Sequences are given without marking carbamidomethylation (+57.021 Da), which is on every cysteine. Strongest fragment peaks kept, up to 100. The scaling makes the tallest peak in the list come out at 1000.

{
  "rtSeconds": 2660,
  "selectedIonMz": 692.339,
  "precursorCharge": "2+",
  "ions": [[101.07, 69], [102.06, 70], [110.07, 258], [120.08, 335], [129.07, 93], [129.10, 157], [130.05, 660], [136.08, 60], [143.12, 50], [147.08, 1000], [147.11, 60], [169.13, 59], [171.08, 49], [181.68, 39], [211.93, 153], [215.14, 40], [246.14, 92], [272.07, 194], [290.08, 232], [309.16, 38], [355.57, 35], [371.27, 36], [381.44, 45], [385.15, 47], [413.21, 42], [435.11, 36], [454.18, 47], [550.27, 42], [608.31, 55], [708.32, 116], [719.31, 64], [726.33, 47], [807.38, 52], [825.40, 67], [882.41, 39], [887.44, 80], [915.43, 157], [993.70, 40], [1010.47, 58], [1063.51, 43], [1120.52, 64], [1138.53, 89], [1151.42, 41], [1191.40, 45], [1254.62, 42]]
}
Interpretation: ECISVHVGQAGVQ 0.99
Elemental formula: C57H94N18O20S
Calculated monoisotopic mass: 1382.6612 Da
Intensity explained: 65%
Order not fixed by the main ion series: I3-H6, A10-G11
Annotated peaks: immonium Q at 101.07, a1 at 102.06, immonium H at 110.07, y1-H2O at 129.07, y1-NH3 at 130.05, y1 at 147.08, y2 at 246.14, b2-H2O at 272.07, b2 at 290.08, b3-H2O at 385.15, b6-H2O at 708.32, b6 at 726.33, b7-H2O at 807.38, b7 at 825.40, b8 at 882.41, b9 at 1010.47, b10-H2O at 1063.51, b11-H2O at 1120.52, b11 at 1138.53, y12 at 1254.62

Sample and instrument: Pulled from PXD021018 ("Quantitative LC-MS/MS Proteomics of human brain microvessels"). The material is from Homo sapiens. enzyme=trypsin. The measurements used Q Exactive HF as the mass spectrometer and HCD for fragmentation.